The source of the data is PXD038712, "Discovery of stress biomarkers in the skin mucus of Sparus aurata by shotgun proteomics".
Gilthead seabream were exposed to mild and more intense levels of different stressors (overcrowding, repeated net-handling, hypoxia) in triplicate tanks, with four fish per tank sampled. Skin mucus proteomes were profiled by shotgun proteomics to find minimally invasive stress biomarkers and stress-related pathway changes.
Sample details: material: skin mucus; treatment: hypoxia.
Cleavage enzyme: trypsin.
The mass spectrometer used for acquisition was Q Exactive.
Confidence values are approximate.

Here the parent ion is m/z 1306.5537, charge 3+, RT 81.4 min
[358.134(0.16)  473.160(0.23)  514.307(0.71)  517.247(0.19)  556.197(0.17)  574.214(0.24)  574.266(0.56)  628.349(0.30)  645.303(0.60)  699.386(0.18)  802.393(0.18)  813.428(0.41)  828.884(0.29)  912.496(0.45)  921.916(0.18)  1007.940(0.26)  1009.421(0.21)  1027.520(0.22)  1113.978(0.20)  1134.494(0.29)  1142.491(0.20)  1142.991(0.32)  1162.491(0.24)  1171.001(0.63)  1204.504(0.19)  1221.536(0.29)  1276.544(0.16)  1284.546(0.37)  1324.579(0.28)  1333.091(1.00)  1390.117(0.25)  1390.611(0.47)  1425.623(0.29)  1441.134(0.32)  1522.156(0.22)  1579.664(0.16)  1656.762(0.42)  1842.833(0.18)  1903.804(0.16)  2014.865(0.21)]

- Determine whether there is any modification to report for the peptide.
  No, none to report.

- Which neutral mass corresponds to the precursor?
  (m/z − 1.00728) × 3 = 3916.639 Da.

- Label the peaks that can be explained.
  514.307 [y4+]; 628.349 [y5+ +N]; 699.386 [y6+ +A]; 813.428 [y7+ +N]; 912.496 [y8+ +V]; 1027.520 [y9+ +D]; 1656.762 [y16+]; 828.884 [y16++]; 1842.833 [y18+ +AD]; 921.916 [y18++]; 2014.865 [y20+ +GD]; 1007.940 [y20++]; 1113.978 [y22++ +PD]; 1142.491 [y23++ +G]; 1171.001 [y24++ +G]; 1333.091 [y27++ +PNL]; 1390.117 [y28++ +N]; 1522.156 [y30++ +YT]; 1579.664 [y31++ +D]; 358.134 [b3+ +NDQ]; 473.160 [b4+ +D]; 1162.491 [y24-NH3++]; 1324.579 [y27-NH3++]; 556.197 [b5-H2O+]; 1142.991 [y23++ 13C]; 1390.611 [y28++ 13C]

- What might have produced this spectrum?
  1. NDQDTWDYTNPNLGGPDGDADGNGSNAEDVNANPNKR - 99%

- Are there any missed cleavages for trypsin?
  Yes, 1: after K36.

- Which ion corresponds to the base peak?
  The ion y27++ accounts for m/z 1333.091: the last 27 residues (PNLGGPDGDADGNGSNAEDVNANPNKR), charge 2+.

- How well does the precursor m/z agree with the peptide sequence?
  The computed m/z is 1306.5537; the error is therefore 0.0 ppm.

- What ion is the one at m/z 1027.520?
  For m/z 1027.520, the assignment is y9+: the last 9 residues (DVNANPNKR), charge 1+.